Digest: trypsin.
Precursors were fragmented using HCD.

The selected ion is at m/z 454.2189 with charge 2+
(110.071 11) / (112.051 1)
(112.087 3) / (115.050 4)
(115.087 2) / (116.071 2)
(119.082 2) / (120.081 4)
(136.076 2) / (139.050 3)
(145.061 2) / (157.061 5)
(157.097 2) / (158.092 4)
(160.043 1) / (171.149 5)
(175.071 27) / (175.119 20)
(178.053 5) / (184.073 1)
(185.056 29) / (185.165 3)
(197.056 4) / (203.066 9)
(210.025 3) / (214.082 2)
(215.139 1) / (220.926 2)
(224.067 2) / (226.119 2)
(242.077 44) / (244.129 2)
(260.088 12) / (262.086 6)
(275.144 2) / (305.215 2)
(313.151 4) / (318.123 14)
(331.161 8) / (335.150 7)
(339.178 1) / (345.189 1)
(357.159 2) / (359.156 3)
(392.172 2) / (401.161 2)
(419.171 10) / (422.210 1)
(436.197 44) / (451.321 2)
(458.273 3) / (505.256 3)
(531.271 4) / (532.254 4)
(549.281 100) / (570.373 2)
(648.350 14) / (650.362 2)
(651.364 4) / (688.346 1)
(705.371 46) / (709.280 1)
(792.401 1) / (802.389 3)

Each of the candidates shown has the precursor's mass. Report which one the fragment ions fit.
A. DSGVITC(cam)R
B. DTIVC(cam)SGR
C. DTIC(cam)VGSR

A: DSGVITC(cam)R.

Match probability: 0.99
Ion assignments: 175.119 [y1], 335.150 [y2], 436.197 [y3], 549.281 [y4], 275.144 [y4^2+], 648.350 [y5], 705.371 [y6], 792.401 [y7], 203.066 [b2], 260.088 [b3], 359.156 [b4], 158.092 [y1-NH3], 318.123 [y2-NH3], 419.171 [y3-NH3], 531.271 [y4-H2O], 532.254 [y4-NH3], 688.346 [y6-NH3], 185.056 [b2-H2O], 242.077 [b3-H2O], 175.071 [a2], 331.161 [a4], 145.061 [internal-SG], 157.097 [internal-GV], 215.139 [internal-IT], 226.119 [internal-SGV-H2O], 244.129 [internal-SGV], 262.086 [internal-TC(cam)], 112.087 [R-NH3 immonium]